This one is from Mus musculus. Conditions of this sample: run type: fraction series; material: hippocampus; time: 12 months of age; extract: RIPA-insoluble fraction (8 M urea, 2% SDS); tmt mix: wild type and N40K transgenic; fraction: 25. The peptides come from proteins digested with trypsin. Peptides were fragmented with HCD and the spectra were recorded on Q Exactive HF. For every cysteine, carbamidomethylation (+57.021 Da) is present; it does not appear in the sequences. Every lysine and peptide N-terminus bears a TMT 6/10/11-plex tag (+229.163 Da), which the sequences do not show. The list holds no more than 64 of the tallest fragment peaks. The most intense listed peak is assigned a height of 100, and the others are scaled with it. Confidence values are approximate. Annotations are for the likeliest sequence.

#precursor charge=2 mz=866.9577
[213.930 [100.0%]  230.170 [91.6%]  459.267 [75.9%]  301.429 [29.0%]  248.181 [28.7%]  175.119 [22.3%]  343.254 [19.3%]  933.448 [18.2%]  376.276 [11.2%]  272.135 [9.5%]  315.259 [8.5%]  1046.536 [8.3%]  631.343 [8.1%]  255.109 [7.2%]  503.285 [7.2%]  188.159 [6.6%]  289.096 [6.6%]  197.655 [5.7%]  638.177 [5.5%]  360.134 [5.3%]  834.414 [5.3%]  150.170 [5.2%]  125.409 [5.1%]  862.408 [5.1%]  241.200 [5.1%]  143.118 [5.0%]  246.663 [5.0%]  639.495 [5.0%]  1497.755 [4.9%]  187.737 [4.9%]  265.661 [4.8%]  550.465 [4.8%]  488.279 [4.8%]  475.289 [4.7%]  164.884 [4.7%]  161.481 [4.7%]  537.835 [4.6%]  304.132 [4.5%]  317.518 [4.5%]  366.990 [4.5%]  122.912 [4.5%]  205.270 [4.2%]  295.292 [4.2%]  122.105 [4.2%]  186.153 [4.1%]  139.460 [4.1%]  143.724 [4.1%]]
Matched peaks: {"y_1": 175.12, "whole tag": 230.17, "y_2-NH3": 272.14, "a_1": 315.26, "b_1": 343.25, "int CQA": 360.13, "y_4": 459.27, "a_2": 475.29, "b_2": 503.29, "b_3": 631.34, "a_5": 834.41, "b_5": 862.41, "b_6": 933.45, "b_7": 1046.54}
Best candidate: LCQACALLDGLNR
Match probability: 0.99
Modified residues: only the fixed ones
Intensity explained: 48%
Backbone bonds with an ion: 8 of 12
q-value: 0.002
Protein's organism: Mus musculus
Neutral mass: 1731.901 Da
Order taken from the database: A4-C5, L8-D9, G10-N12